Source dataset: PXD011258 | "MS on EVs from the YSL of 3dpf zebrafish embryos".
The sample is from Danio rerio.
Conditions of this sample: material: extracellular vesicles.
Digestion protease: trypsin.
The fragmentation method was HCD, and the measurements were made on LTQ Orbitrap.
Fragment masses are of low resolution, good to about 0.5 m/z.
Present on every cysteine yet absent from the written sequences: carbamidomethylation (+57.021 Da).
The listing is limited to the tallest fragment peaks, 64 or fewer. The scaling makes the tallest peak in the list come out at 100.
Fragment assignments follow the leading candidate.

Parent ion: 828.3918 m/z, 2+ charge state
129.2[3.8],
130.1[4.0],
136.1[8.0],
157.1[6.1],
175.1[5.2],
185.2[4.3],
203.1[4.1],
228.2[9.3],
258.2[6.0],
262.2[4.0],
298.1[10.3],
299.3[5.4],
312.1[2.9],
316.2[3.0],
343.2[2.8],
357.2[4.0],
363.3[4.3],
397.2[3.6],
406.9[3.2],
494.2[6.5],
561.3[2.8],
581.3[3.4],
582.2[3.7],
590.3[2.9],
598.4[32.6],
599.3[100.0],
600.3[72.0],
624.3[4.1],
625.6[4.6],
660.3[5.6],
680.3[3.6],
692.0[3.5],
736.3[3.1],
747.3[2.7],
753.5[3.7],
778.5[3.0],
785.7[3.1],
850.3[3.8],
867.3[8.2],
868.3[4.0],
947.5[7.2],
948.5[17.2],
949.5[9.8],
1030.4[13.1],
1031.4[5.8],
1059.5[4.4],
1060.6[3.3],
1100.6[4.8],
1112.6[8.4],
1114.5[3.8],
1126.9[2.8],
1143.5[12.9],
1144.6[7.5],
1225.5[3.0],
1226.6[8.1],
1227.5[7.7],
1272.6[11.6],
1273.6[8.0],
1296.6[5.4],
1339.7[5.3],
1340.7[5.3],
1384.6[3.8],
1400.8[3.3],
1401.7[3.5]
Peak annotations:
- 130.1: y1-NH3
- 136.1: Y immonium
- 157.1: b2
- 228.2: a3
- 258.2: y2-H2O
- 494.2: y4
- 598.4: a6
- 736.3: y6-NH3
- 753.5: y6
- 850.3: y7-NH3
- 867.3: y7
- 868.3: y7 iso1
- 1030.4: y8
- 1143.5: y9
- 1272.6: y10
- 1273.6: y10 iso1
Sequence: GVVQELYNQMSMEK
Chance of being right: 99%
Could also be: -
Formula: C70H114N18O24S2
Monoisotopic mass: 1654.7695 Da
Error: -0.3 ppm
Protein: Apolipoprotein B-100 (apoba, A0A8N7T7N7)
Location: 4338-4351
Taxon: Danio rerio